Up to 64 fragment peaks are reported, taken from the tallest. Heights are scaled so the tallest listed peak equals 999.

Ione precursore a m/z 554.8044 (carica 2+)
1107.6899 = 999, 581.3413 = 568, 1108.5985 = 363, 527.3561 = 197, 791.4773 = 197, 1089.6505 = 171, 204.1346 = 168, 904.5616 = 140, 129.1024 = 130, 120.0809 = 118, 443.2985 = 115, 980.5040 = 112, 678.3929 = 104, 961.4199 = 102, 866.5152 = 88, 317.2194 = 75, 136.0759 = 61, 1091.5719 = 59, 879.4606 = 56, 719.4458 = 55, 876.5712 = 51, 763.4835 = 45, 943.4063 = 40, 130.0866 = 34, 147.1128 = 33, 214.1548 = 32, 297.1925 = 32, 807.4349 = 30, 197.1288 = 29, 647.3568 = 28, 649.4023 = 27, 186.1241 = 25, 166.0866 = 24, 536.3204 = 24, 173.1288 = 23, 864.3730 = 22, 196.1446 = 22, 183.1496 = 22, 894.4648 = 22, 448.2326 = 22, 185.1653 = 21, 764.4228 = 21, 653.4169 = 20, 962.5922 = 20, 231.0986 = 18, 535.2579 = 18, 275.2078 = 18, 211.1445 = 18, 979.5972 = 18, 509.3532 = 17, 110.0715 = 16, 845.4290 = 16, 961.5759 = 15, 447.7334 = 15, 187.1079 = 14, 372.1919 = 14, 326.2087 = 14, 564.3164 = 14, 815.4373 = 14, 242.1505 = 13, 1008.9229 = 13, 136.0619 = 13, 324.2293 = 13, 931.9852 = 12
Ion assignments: [(1108.60, "precursor+"), (120.08, "imm. F"), (980.50, "y8+"), (879.46, "y7+"), (649.40, "y5+"), (166.09, "y1+"), (536.32, "y4+"), (764.42, "y6+")]
Putative IDs:
1. KTDDLITRF 90%
Modified residues: none
Calculated monoisotopic mass: 1107.5924 Da
Precursor mass error: +1.6 ppm
Share of listed intensity explained: 15%
Bond coverage: 6 of 8
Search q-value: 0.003
From protein: CCR4-NOT transcription complex subunit 1 (CNOT1, A5YKK6)
Position in protein: 1890-1898
Looks chimeric with: RVPLDPLIGK [z=2] - y1+ 147.11, y2+ 204.13, y3+ 317.22, y5+ 527.36, b5+ 581.34, b6+ 678.39, b7+ 791.48, b8+ 904.56

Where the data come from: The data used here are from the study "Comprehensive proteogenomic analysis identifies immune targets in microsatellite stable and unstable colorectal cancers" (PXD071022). This sample is of Homo sapiens origin. Recorded for this sample: material: primary tumor tissue (colon); clinical group: colorectal adenocarcinoma; extract: HLA class I peptides (W6/32 immunoprecipitation). No enzymatic digestion preceded the measurement of these peptides. Data acquired on Orbitrap Ascend.